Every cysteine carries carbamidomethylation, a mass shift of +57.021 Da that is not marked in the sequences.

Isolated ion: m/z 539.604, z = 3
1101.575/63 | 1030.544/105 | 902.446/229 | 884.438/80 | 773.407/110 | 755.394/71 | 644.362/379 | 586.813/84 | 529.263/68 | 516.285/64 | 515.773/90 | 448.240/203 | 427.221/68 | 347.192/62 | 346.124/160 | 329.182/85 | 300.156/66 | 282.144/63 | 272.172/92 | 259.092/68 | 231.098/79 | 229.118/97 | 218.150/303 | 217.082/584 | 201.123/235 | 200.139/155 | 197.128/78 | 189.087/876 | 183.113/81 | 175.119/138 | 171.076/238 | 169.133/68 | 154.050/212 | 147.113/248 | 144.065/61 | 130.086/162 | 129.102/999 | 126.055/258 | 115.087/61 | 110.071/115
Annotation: 147.113 (y1 +K); 218.150 (y2 +A); 347.192 (y3 +E); 448.240 (y4 +T); 644.362 (y6 +PV); 773.407 (y7 +E); 902.446 (y8 +E); 1030.544 (y9 +K); 515.773 (y9 2+); 1101.575 (y10 +A); 586.813 (y11 2+ +A); 217.082 (b2 +SE); 346.124 (b3 +E); 129.102 (y1-H2O); 130.086 (y1-NH3); 200.139 (y2-H2O); 201.123 (y2-NH3); 329.182 (y3-H2O); 755.394 (y7-H2O); 884.438 (y8-H2O); 189.087 (a2); 169.133 (int PV-CO); 197.128 (int PV); 229.118 (int EV); 231.098 (int TE); 259.092 (int EE); 282.144 (int EVA-H2O); 300.156 (int EVA); 427.221 (int EPVT)
Putative peptide: SEEVAAKEEPVTEAK
How sure: 0.99
Mods: none
Formula: C68H113N17O28
Monoisotopic mass: 1615.7941 Da
Backbone bonds with an ion: 12 of 14
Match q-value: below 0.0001
Neutral mass: 1615.790 Da
Stretches of unproven order: S1-E2, P10-V11

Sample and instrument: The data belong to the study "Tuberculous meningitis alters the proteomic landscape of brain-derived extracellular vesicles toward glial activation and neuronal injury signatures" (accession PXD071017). Sample source (organism): Oryctolagus cuniculus. Conditions of this sample: material: brain-derived extracellular vesicles. For digestion, trypsin was used. The instrument used was Orbitrap Exploris 240.